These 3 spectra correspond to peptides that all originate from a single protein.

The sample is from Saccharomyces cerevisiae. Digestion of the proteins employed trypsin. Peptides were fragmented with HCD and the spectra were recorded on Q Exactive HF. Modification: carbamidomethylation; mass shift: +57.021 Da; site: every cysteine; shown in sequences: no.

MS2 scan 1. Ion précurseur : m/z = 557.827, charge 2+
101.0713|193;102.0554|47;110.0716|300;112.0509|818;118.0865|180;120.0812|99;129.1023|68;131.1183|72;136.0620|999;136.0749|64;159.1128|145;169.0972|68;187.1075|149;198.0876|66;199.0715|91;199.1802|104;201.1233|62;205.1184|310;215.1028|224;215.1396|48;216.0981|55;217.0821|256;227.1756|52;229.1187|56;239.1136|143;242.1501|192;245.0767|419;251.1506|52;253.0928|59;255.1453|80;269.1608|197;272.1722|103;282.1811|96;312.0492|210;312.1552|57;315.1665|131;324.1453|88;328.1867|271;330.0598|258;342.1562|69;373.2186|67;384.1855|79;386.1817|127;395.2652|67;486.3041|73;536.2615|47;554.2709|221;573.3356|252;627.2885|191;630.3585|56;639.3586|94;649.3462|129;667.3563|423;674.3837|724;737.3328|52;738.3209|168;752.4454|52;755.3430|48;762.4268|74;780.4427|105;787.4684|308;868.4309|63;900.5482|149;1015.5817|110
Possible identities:
* VDLLTSLTPR, confident
Assigned peaks: 187.1075 a2, 215.1028 b2, 255.1453 y2-NH3, 272.1722 y2, 328.1867 b3, 373.2186 y3, 486.3041 y4, 573.3356 y5, 674.3837 y6, 787.4684 y7, 900.5482 y8, 1015.5817 y9

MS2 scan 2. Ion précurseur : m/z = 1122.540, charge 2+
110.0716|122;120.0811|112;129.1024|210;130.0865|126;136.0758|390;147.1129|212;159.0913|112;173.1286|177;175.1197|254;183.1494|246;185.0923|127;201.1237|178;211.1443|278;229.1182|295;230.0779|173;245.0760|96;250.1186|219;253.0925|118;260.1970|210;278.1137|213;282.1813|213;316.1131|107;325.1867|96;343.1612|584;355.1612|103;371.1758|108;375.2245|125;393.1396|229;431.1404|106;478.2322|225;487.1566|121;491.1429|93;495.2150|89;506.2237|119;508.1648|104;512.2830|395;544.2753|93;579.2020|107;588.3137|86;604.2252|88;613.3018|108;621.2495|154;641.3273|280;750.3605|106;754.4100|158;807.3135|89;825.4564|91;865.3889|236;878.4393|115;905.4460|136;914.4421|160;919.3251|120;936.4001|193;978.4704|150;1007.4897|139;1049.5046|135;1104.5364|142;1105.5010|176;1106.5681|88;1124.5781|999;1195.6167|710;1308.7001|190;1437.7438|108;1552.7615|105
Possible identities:
* LDNYDADEIAPLCIEHDLK, fairly confident
Assigned peaks: 110.0716 imm H, 129.1024 y1-H2O, 130.0865 y1-NH3, 136.0758 imm Y, 147.1129 y1, 183.1494 int PL-CO, 201.1237 a2, 211.1443 int PL, 229.1182 b2, 230.0779 int DN, 245.0760 int DE, 250.1186 int NY-CO, 253.0925 int HD, 260.1970 y2, 278.1137 int NY, 282.1813 int IAP, 316.1131 int ADE, 343.1612 b3, 371.1758 int PLC, 375.2245 y3, 393.1396 int DNY, 431.1404 int DADE, 478.2322 a4, 506.2237 b4, 508.1648 int DNYD, 512.2830 y4, 604.2252 b5-NH3, 613.3018 int PLCIE, 621.2495 b5, 641.3273 y5, 750.3605 int PLCIEH, 754.4100 y6, 807.3135 b7, 914.4421 y7, 919.3251 b8-NH3, 1106.5681 y9-H2O, 1124.5781 y9, 1195.6167 y10, 1308.7001 y11, 1437.7438 y12, 1552.7615 y13

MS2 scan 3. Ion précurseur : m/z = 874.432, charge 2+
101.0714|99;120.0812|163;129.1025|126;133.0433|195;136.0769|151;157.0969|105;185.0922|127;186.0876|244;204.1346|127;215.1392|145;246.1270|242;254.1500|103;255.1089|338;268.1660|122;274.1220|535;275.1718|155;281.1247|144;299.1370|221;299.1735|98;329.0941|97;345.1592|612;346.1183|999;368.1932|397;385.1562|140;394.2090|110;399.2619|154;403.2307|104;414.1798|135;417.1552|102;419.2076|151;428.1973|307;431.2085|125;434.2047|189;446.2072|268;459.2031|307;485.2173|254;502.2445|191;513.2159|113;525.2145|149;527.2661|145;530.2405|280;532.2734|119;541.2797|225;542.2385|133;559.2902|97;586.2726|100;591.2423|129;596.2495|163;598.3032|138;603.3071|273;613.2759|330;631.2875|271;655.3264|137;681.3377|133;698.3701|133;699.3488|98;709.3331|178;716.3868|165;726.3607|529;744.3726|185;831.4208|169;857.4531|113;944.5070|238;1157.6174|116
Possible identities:
* PSNYENVIDIAEQAGK, confident
Assigned peaks: 101.0714 imm Q, 129.1025 y1-H2O, 136.0769 imm Y, 157.0969 a2, 185.0922 b2, 204.1346 y2, 275.1718 y3, 281.1247 b3-H2O, 299.1370 b3, 403.2307 y4, 532.2734 y5, 591.2423 b5, 603.3071 y6, 831.4208 y8, 944.5070 y9, 1157.6174 y11

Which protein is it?
Clathrin heavy chain (CHC1, P22137).